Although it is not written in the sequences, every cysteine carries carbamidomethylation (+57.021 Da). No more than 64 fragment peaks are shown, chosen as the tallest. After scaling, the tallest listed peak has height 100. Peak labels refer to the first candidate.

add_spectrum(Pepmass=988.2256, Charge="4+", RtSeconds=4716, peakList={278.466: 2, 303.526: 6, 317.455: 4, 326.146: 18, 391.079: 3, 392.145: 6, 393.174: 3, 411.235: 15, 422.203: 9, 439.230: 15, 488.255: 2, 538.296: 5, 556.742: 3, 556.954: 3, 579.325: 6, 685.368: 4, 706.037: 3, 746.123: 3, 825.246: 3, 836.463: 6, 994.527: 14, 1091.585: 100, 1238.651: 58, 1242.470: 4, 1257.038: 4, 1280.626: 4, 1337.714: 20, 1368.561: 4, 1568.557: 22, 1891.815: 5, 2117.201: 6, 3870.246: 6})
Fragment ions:
579.325  y5
836.463  y8
994.527  y10
1091.585  y11
1238.651  y12
1337.714  y13
393.174  b4
488.255  b5-H2O
326.146  int(PGGN)
439.230  int(PGGNI)
538.296  int(PGGNIV)
Candidate: GTAYINNGACFYATNEDAQLPGGNIVFPGTGSIVSAFR
Confidence: 0.60
Competing matches: anything else (prob. 0.40)
Neutral mass: 3948.873 Da

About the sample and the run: The origin of the sample is Schistosoma mansoni. Experimental condition: material: esophageal fragment; time: adult, 45 days after mouse infection. Digestion was done with trypsin.